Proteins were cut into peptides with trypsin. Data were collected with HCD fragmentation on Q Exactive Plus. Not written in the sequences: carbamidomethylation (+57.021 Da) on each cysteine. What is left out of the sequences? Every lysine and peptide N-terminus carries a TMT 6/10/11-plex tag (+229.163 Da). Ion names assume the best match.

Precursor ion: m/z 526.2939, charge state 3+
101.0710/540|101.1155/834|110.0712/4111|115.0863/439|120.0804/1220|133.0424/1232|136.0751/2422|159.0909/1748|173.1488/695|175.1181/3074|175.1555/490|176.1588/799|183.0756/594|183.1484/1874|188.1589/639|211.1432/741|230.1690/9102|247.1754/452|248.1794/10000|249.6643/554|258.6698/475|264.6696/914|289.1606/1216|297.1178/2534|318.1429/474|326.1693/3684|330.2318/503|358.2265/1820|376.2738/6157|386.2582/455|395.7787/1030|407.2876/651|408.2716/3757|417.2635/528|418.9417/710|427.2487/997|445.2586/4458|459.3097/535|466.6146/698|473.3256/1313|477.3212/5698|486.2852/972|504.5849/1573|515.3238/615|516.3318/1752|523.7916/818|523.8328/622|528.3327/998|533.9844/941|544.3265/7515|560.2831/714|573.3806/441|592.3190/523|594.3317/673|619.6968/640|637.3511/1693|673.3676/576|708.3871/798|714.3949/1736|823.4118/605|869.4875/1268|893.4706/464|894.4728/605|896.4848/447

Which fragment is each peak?
101.0710 immonium Q, 133.0424 immonium C(cam), 230.1690 cleaved tag, 326.1693 internal-PLD, 330.2318 a1, 358.2265 b1, 376.2738 y1, 417.2635 a2, 427.2487 b2-H2O, 445.2586 b2, 459.3097 y2-H2O, 477.3212 y2, 516.3318 a3, 544.3265 b3, 637.3511 y3, 708.3871 y4, 823.4118 y5, 869.4875 b6

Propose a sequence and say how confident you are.
QSVPLDACTK [0.99]

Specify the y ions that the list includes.
y1, y2, y3, y4 and y5.

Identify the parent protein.
Caspase recruitment domain-containing protein 11 (Card11, Q8CIS0), residues 729 to 738.